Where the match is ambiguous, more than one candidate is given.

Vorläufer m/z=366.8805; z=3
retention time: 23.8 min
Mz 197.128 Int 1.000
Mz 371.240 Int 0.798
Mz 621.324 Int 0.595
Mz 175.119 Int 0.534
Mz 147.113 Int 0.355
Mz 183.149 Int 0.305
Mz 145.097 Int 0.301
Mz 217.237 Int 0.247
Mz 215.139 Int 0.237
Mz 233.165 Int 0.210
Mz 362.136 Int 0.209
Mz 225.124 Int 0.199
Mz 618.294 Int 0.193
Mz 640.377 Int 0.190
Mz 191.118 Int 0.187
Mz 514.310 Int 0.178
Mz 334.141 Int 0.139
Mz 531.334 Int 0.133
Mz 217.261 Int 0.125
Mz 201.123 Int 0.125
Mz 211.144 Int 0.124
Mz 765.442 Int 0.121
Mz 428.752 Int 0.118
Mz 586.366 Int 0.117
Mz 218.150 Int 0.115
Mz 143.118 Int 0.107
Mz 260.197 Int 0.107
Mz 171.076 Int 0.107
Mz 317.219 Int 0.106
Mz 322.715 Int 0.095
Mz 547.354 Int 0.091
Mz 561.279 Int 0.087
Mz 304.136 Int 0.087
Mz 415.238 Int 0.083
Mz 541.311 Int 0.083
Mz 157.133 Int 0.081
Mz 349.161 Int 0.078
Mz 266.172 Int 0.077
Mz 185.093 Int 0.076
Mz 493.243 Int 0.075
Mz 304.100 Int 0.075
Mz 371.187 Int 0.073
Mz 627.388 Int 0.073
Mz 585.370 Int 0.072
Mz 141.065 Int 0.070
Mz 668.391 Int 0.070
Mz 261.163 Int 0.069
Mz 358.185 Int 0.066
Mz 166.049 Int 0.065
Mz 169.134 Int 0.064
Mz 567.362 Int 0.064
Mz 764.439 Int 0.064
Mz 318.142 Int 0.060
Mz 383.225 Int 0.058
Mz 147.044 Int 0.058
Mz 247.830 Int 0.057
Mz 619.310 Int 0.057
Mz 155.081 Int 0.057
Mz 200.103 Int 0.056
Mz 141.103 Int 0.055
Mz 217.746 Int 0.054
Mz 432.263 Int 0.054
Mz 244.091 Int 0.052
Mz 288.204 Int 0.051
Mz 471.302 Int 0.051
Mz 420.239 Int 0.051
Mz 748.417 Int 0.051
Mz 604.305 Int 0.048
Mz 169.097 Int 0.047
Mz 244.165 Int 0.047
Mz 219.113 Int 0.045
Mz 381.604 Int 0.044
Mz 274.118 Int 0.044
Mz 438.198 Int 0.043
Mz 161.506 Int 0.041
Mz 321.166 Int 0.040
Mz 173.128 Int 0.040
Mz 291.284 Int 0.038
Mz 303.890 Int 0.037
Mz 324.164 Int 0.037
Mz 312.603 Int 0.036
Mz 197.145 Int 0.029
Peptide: EIDPIVTRR (prob. 99%)
Modifications: none; Elemental formula: C47H83N15O15; Calculated mass: 1097.6193 Da; Mass error: +0.3 ppm; Explained intensity: 26%; Cleavages seen: 6 of 8; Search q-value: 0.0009; Taxon: Bos taurus
Ions assigned: 175.119: y1, 432.263: y3, 531.334: y4, 266.172: y4(2+), 322.715: y5(2+), 371.240: y6(2+), 247.830: y6(3+), 428.752: y7(2+), 415.238: y3-NH3, 514.310: y4-NH3, 627.388: y5-NH3, 420.239: y7-NH3(2+), 225.124: b2-H2O, 215.139: a2, 567.362: internal PIVTR

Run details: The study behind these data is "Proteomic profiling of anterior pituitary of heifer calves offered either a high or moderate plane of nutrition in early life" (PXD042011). In terms of species, the sample is from Bos taurus. Protein cleavage by trypsin. The instrument in this experiment was Q Exactive HF; ions were fragmented by HCD.